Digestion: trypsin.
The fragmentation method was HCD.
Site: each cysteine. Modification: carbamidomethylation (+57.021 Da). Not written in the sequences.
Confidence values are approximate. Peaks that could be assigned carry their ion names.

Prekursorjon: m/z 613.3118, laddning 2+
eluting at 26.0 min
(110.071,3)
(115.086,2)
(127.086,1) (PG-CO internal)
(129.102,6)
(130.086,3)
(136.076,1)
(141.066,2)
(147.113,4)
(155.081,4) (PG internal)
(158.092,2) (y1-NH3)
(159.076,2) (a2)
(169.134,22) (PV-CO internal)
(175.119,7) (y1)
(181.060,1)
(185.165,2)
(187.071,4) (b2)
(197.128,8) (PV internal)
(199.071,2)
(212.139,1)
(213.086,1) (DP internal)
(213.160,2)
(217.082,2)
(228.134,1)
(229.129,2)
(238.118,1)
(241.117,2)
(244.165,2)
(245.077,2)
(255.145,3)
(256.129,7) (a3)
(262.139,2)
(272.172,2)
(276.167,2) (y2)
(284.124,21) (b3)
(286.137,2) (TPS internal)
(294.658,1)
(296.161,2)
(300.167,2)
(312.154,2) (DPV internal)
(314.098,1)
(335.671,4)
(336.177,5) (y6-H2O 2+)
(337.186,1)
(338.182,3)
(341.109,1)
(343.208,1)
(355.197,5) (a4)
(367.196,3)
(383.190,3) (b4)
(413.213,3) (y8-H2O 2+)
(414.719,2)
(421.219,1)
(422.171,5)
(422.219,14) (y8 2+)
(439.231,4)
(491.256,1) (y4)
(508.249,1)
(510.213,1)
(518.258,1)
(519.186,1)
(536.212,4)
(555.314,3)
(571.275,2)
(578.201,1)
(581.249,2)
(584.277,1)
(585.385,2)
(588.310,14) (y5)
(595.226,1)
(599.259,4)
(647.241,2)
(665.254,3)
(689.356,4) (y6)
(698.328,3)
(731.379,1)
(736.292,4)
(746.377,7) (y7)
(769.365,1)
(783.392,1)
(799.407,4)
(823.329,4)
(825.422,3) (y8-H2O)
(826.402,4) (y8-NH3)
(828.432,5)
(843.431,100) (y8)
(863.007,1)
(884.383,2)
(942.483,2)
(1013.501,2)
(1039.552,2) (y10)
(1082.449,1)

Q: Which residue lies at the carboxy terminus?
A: Arginine, R.

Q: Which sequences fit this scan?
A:
1. ADPVPGTPSQTR 0.99

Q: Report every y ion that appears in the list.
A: y1, y2, y4, y5, y6, y7, y8 and y10.

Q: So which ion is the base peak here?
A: The annotation at m/z 843.431 is y8, which stands for the last 8 residues (PGTPSQTR), charge 1+.